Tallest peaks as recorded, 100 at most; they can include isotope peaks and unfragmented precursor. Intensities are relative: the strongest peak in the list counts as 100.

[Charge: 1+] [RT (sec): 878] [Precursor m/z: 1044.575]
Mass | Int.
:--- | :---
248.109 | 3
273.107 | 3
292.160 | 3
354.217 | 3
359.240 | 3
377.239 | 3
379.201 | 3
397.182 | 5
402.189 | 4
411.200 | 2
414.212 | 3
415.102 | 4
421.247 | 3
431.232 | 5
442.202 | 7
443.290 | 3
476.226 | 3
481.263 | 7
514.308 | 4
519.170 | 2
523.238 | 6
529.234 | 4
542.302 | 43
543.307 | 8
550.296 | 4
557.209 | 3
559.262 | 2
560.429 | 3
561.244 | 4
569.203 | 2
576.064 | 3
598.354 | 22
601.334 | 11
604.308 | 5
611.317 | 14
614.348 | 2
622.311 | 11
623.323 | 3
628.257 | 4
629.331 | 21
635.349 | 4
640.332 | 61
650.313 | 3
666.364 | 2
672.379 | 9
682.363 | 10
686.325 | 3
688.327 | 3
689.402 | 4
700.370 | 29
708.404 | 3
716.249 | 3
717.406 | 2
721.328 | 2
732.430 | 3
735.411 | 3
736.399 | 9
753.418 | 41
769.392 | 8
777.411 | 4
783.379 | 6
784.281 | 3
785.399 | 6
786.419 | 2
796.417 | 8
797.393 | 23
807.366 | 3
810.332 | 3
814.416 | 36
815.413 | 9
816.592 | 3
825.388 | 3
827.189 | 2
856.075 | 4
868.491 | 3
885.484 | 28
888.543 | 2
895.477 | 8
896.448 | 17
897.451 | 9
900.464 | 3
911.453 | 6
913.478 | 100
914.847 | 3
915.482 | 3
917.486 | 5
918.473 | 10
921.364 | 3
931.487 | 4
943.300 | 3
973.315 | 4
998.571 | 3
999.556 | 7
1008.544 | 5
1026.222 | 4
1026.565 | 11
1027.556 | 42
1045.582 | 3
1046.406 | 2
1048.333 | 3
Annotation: {"292.160": "b2", "414.212": "int. YIH", "514.308": "a4", "542.302": "b4", "543.307": "b4 13C", "601.334": "a5", "611.317": "b5-H2O", "629.331": "b5", "640.332": "y6", "672.379": "a6", "682.363": "b6-H2O", "700.370": "b6", "735.411": "y7-H2O", "736.399": "y7-NH3", "753.418": "y7", "786.419": "a7", "797.393": "b7-NH3", "814.416": "b7", "815.413": "b7 13C", "885.484": "a8", "895.477": "b8-H2O", "896.448": "b8-NH3", "897.451": "b8-NH3 13C", "913.478": "b8", "1026.565": "precursor-H2O", "1027.556": "precursor-NH3"}
Putative peptide: KYIHSANVL (99%)
Chemical formula: C48H77N13O13 | Theoretical neutral mass: 1043.5764 Da | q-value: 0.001 | Residues the ladder does not order: K1-Y2

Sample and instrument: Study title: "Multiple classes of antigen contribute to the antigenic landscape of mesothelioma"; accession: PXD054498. The material is from Homo sapiens. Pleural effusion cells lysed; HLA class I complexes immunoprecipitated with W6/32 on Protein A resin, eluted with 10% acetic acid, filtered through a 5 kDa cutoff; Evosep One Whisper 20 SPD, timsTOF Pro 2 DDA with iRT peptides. Experimental condition: material: pleural effusion cells; clinical group: epithelioid malignant pleural mesothelioma; extract: HLA class I peptides (W6/32 immunoprecipitation). No protease was used to prepare these peptides. Mass spectrometer used: Bruker Daltonics timsTOF series.